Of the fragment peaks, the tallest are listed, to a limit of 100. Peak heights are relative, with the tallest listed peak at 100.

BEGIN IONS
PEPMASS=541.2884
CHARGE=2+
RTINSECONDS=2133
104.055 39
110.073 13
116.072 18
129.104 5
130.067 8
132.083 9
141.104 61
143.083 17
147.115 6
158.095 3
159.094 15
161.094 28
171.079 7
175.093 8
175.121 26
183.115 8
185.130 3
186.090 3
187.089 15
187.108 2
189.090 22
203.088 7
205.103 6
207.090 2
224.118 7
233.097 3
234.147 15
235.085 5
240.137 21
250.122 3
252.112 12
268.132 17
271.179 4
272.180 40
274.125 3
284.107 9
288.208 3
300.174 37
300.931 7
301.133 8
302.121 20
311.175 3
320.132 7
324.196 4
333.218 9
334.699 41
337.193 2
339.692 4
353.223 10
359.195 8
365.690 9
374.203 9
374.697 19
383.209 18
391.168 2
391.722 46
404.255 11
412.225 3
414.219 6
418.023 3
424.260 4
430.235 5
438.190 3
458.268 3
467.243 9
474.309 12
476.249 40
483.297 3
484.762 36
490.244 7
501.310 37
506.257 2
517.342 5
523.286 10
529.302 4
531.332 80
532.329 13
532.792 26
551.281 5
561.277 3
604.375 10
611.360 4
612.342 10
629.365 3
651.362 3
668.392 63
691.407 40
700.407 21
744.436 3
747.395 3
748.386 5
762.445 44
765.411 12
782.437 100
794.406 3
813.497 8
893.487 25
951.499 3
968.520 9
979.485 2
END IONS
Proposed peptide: STMASSLAVSK 99%
Elemental formula: C44H80N12O17S | Precursor error: +12.7 ppm | Bonds covered: 9 of 10 | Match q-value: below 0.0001 | Order not fixed by the main ion series: S1-T2
Fragment ions: 104.055 immonium M; 129.104 y1-H2O; 147.115 y1; 161.094 a2; 171.079 b2-H2O; 189.090 b2; 234.147 y2; 302.121 b3-H2O; 320.132 b3; 333.218 y3; 359.195 internal ASSL; 391.168 b4; 404.255 y4; 517.342 y5; 604.375 y6; 691.407 y7; 744.436 y8-H2O; 762.445 y8; 893.487 y9
Another precursor seems to contribute: LWNHGSVIR (2+, m/z 541.31): 175.121 y1; 288.208 y2; 300.174 b2; 414.219 b3; 474.309 y4; 531.332 y5; 551.281 b4; 668.392 y6; 782.437 y7; 794.406 b7; 968.520 y8

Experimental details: Peptides were generated by digestion with trypsin. Instrument: Q Exactive HF-X, HCD.